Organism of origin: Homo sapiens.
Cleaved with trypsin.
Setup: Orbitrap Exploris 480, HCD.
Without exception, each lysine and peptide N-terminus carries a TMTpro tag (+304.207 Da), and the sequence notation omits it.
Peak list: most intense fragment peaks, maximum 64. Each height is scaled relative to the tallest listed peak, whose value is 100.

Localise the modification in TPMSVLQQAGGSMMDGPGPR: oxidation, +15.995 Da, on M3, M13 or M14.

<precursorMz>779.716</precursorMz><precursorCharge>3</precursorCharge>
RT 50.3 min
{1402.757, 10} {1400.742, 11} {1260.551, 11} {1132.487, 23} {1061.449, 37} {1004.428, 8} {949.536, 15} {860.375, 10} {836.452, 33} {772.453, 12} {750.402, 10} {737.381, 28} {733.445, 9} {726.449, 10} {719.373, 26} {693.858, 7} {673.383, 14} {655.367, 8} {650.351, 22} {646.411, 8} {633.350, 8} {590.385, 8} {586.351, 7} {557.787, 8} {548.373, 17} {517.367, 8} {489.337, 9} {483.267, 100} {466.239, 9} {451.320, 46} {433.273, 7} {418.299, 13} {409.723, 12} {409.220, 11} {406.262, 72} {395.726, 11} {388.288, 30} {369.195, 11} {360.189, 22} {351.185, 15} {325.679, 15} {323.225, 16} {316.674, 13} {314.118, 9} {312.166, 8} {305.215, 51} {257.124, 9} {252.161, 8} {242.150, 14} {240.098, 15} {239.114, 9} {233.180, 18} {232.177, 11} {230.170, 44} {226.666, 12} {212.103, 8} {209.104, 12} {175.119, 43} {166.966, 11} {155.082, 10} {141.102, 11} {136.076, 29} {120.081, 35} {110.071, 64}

The assignment to M3 agrees with b4 at 737.381, b5 at 836.452 and y11 at 1061.449, while the assignment to M13 does not. The ion evidence from b4 at 737.381, b5 at 836.452 and y11 at 1061.449 matches a modified M3 and not a modification on M14. The answer is M3, corresponding to TPM(ox)SVLQQAGGSMMDGPGPR.

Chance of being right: 0.99
Ions assigned: 175.12 [y1] | 212.10 [internal GPG] | 257.12 [internal QAG] | 305.22 [tag ion] | 312.17 [y3-17] | 406.26 [b1] | 409.22 [y4-17] | 466.24 [y5-17] | 483.27 [y5] | 586.35 [b3-64] | 650.35 [b3] | 673.38 [b4-64] | 719.37 [b4-18] | 737.38 [b4] | 772.45 [b5-64] | 836.45 [b5] | 860.38 [y8] | 949.54 [b6] | 1004.43 [y10] | 1061.45 [y11] | 1132.49 [y12] | 1260.55 [y13]